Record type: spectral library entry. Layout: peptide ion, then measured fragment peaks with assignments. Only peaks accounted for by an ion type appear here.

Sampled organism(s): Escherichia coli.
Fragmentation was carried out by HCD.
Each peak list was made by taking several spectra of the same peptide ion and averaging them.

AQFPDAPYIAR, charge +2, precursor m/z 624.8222
> 120.081;139 = immonium F
> 136.076;102 = immonium Y
> 172.108;45 = a2+
> 175.119;85 = y1+
> 183.077;321 = b2-NH3+
> 185.092;40 = int(PD-CO)
> 185.129;37 = int(IA)
> 200.103;999 = b2+
> 213.087;106 = int(PD)
> 217.136;84 = int(FP-CO)
> 245.130;44 = int(FP)
> 246.156;33 = y2+
> 261.124;38 = int(PY)
> 310.182;23 = y5++
> 330.145;24 = b3-NH3+
> 347.172;84 = b3+
> 360.156;34 = int(FPD)
> 374.208;23 = int(PYI)
> 431.193;21 = int(FPDA)
> 442.735;20 = y8-H2O++
> 451.740;191 = y8++
> 522.304;22 = y4+
> 525.275;57 = y9++
> 544.240;20 = int(PDAPY)
> 602.330;23 = y5-NH3+
> 619.356;261 = y5+
> 673.370;19 = y6-NH3+
> 690.393;618 = y6+
> 805.420;200 = y7+
> 885.449;26 = y8-NH3+
> 902.473;897 = y8+
> 1049.542;301 = y9+
How sure: 99%

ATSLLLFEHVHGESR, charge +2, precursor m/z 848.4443
> 120.081;297 = immonium F
> 175.119;355 = y1+
> 242.114;285 = b3-H2O+
> 262.150;379 = y2+
> 355.199;301 = b4-H2O+
> 373.208;207 = b4+
> 448.216;238 = y4+
> 585.274;543 = y5+
> 605.798;275 = y10++
> 684.340;351 = y6+
> 821.404;583 = y7+
> 839.430;468 = parent-H2O++
> 950.448;506 = y8+
> 1097.519;999 = y9+
> 1210.598;764 = y10+
> 1323.681;331 = y11+
How sure: 99%